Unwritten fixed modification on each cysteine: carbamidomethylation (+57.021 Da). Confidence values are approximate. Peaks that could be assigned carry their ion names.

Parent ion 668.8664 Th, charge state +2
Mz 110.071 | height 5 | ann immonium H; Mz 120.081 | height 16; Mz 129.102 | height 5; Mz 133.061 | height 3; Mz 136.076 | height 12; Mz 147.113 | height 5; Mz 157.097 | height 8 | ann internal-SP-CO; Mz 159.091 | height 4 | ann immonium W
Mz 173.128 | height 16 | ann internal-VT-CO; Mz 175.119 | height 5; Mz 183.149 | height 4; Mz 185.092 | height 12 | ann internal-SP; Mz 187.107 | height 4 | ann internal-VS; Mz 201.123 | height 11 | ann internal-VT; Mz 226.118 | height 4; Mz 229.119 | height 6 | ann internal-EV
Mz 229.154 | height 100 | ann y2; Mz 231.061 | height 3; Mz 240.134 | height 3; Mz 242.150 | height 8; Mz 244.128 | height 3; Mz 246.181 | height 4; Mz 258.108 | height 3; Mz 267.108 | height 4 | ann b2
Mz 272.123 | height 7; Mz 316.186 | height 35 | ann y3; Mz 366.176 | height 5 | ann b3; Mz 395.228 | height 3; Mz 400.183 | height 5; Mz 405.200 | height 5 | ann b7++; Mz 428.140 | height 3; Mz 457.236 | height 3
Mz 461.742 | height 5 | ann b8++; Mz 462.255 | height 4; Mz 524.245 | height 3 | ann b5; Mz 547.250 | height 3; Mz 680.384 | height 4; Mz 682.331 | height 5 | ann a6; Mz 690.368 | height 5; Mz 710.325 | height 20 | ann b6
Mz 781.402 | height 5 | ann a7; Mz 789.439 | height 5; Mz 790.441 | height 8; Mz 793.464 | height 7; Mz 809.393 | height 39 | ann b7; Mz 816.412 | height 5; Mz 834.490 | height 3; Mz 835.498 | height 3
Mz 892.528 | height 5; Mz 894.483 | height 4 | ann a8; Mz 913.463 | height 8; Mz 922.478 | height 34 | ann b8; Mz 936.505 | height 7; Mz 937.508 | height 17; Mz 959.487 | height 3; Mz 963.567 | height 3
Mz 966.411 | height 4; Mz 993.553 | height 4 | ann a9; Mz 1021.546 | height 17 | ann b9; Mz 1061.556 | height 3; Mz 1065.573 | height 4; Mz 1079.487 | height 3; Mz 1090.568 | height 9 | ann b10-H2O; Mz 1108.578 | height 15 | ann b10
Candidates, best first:
1) HEVTGWVLVSPL (confidence 99%)
Chemical formula: C63H97N15O17 | Monoisotopic mass: 1335.7187 Da | Error: -0.3 ppm | Share of listed intensity explained: 64% | Bonds covered: 8 of 11 | From protein: Insulin-like growth factor-binding protein 7 (IGFBP7, Q16270) | Neutral mass: 1335.718 Da | Peptide ends: one end was not made by the enzyme

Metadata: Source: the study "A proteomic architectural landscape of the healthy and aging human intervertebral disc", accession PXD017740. Sample species: Homo sapiens. Experimental condition: material: intervertebral disc; extract: 4M guanidine hydrochloride extract, tryptic peptides; fraction: high pH reversed-phase fraction 2. Digestion of the proteins employed trypsin. Mass spectrometer: Orbitrap Fusion Lumos. Fragmentation method: HCD.